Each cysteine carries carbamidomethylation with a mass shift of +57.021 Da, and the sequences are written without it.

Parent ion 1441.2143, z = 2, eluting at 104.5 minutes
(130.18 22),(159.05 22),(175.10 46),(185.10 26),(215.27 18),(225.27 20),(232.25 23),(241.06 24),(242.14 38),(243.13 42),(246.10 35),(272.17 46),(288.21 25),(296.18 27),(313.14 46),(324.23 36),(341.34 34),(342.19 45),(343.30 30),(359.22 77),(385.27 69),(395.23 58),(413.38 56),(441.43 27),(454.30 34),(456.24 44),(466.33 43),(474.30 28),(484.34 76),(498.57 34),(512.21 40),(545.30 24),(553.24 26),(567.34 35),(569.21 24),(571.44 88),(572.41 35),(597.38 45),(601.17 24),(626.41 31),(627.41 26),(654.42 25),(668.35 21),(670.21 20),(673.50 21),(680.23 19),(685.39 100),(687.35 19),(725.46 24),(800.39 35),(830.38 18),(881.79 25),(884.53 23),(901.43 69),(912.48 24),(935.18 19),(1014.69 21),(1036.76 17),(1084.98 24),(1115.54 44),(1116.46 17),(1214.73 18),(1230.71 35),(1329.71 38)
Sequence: ELVAALQETGWDPAAVDTITDNPDIAR
Confidence in the match: 0.99
Theoretical neutral mass: 2880.4141 Da | Mass error: -0.0 ppm | Intensity explained: 60% | Taxon: Mycolicibacterium smegmatis | Measured neutral mass: 2880.414 Da | Order not shown by the fragments: E1-L2, E8-A15, T18-I19
Matched peaks:
- 685.39: y6
- 571.44: y5
- 359.22: y3
- 484.34: b5
- 901.43: y8
- 385.27: a4
- 395.23: b4-H2O
- 413.38: b4
- 175.10: y1
- 342.19: b3
- 597.38: b6
- 1115.54: y10
- 456.24: a5 or y4-H2O
- 466.33: b5-H2O
- 243.13: b2
- 1329.71: y12
- 324.23: b3-H2O
- 246.10: y2
- 1230.71: y11
- 572.41: y5 M+1
- 800.39: y7
- 341.34: y3-H2O
- 474.30: y4
- 553.24: y5-H2O
- 725.46: b7
- 159.05: immonium W
- 1014.69: y19(2+) or y9
- 668.35: y6-NH3
- 225.27: b2-H2O
- 215.27: a2
- 1116.46: y10 M+1

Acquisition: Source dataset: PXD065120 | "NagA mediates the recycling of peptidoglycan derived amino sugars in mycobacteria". Source organism: Mycolicibacterium smegmatis. Cells grown in 7H9 to OD600 0.8, lysed by lysozyme, bead-beating and sonication; proteins run briefly on SDS-PAGE, in-gel trypsin digestion; nanoLC on Orbitrap Fusion, HCD, label-free. Sample details: material: whole cells; medium: Middlebrook 7H9; time: mid-exponential phase (OD600 0.8); genotype: wild type. The protease used was trypsin. Tandem mass spectra were obtained on Orbitrap Fusion. MS2 resolution: low (0.5 m/z tolerance).